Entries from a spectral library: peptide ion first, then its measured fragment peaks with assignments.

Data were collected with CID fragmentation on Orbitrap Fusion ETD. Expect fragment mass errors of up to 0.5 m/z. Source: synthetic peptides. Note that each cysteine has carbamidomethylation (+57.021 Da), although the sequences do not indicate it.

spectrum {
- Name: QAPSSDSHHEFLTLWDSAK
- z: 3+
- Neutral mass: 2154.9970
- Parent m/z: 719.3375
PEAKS
305.22/4 [y3]
420.16/3 [y4]
529.60/5
530.21/7
568.26/9 [b6-H2O]
569.26/4
586.21/3 [b6]
589.44/4
595.03/3
603.92/16
605.14/4
606.26/10 [y5]
626.41/4
644.33/4
646.00/5
646.98/4
653.08/40 [y17+++]
655.20/3 [b7-H2O]
659.62/6
660.37/15
661.46/4
662.51/3
666.41/3
673.90/11 [y11++]
676.59/3
683.38/4
684.28/3
687.06/7
688.18/4
689.03/4
691.14/14
691.92/5
697.03/5
697.80/4
700.54/18
701.48/32 [y6-H2O]
702.41/12 [y6-H2O 13C]
705.04/4
707.42/26
708.11/9
710.14/25
710.88/9
713.29/4
758.41/6
767.37/3
785.95/25 [y13++]
787.10/4
820.42/12 [y7]
821.44/3 [y7 13C]
843.59/6 [y14++]
860.51/4
886.81/3
892.62/5
917.36/4
917.99/10
930.46/8 [y16++]
933.48/8 [y8]
964.58/4
979.16/100 [y17++]
987.91/3
996.56/3
1038.46/5
1080.52/9 [y9]
1209.57/4 [y10]
}
Confidence: 99%